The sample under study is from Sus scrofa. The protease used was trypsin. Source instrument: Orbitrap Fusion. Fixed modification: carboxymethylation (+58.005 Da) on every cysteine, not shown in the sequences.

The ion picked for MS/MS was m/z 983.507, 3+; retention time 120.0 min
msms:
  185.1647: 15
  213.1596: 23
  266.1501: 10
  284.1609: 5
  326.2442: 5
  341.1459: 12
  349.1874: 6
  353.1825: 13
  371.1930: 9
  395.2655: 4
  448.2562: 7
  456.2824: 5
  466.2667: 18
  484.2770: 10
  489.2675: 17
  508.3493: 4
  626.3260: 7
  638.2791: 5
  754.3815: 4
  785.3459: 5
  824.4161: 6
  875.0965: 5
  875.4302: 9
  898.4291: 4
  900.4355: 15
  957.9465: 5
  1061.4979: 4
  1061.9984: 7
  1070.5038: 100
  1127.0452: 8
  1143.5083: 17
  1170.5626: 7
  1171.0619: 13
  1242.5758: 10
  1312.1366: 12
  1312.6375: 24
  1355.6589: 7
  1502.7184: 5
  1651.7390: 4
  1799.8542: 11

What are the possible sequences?
VLLPSVSIPQDPEAFLVCEVQHPSGTK [99%]

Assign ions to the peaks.
a(2) 185.1647, b(2) 213.1596, internal-PSV-18 266.1501, internal-PSV 284.1609, b(3) 326.2442, internal-PQD 341.1459, internal-PSVS 371.1930, internal-PSVSI 484.2770, y(5) 489.2675, y(6) 626.3260, internal-PQDPEA 638.2791, y(7) 754.3815, y(24)(3+) 875.0965, y(24)(3+) M+1 875.4302, y(16)(2+) 900.4355, y(17)(2+) 957.9465, y(19)-18(2+) 1061.4979, y(19)-17(2+) 1061.9984, y(19)(2+) 1070.5038, y(20)(2+) 1127.0452, y(10) 1143.5083, y(21)(2+) 1170.5626, y(21)(2+) M+1 1171.0619, y(11) 1242.5758, y(24)(2+) 1312.1366, y(24)(2+) M+1 1312.6375, y(12) 1355.6589, y(13) 1502.7184, y(16) 1799.8542